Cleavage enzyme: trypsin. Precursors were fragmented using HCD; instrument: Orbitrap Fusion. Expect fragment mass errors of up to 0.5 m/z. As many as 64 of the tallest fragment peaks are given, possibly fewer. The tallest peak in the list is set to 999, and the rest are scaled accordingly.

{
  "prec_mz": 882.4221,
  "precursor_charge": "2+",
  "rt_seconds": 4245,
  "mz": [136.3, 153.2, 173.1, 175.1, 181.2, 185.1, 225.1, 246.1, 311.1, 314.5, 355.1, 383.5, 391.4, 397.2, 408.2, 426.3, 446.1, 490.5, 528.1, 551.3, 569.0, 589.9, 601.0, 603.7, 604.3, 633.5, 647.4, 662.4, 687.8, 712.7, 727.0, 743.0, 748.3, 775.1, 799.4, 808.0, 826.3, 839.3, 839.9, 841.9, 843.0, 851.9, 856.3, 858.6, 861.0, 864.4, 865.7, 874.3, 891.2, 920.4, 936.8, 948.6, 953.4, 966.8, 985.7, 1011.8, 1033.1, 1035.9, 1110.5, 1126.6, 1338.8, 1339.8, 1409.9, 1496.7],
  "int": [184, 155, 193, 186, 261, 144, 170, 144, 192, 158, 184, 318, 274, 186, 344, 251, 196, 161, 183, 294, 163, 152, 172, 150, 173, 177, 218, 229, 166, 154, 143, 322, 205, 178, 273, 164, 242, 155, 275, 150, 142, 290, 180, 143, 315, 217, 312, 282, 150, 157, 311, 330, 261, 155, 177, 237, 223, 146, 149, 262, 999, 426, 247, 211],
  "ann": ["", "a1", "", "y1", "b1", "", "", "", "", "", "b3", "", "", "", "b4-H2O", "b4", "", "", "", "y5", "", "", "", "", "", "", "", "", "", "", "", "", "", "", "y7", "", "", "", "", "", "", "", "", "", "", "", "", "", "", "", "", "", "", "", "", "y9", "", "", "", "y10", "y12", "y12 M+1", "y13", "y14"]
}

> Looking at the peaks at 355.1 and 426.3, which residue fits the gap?
Delta = 71.2; match: alanine (A) (residue mass 71.0).

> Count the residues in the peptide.
16 residues in total.

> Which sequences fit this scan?
[Carbamyl]-HSSAPDDVIFTGATFR (prob. 85%)

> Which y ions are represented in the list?
y1, y5, y7, y9, y10, y12, y13 and y14.